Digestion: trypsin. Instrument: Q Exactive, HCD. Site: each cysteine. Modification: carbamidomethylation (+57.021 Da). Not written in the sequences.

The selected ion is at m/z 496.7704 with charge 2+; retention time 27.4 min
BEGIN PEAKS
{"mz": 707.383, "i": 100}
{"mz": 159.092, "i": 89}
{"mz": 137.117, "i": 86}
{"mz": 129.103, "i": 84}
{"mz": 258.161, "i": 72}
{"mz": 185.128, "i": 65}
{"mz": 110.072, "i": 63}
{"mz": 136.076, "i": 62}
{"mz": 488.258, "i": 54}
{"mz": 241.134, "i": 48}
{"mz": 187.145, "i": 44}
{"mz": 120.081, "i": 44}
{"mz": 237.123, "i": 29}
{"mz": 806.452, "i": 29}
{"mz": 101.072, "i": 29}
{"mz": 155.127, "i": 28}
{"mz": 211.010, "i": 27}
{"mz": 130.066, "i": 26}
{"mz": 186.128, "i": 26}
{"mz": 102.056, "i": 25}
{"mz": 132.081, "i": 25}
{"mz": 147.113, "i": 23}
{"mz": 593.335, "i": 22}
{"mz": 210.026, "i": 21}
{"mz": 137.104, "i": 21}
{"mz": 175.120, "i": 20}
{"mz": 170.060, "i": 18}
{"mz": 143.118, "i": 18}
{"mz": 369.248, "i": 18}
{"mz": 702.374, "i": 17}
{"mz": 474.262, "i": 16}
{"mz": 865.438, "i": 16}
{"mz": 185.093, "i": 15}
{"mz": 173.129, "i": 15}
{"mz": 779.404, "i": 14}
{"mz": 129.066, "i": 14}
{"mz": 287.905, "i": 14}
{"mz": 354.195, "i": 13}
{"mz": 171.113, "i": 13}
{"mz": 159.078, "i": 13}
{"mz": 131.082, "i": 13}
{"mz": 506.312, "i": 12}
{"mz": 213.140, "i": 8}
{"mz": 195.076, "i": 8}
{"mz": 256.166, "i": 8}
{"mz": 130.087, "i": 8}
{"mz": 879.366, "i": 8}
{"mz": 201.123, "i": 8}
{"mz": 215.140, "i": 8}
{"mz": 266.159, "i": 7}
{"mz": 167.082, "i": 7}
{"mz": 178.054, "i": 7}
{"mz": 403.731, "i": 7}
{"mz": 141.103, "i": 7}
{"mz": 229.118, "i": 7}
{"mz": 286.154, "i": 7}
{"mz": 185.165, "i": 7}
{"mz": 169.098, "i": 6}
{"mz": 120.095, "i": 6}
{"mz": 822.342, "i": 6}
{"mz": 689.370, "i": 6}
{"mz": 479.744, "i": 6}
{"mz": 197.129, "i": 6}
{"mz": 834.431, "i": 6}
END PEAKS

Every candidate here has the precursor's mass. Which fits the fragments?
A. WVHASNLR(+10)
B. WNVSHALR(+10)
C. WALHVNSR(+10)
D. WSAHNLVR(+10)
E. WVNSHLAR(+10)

E: WVNSHLAR(+10). Compare the matched b and y ions: 6 for A, 6 for B, 3 for C, 4 for D and 10 for E.

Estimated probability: 0.99
What each peak is: 185.128 (y1) | 256.166 (y2) | 369.248 (y3) | 506.312 (y4) | 593.335 (y5) | 707.383 (y6) | 354.195 (y6++) | 806.452 (y7) | 403.731 (y7++) | 286.154 (b2) | 689.370 (y6-H2O) | 258.161 (a2) | 488.258 (parent-NH3++) | 110.072 (imm(H)) | 159.092 (imm(W))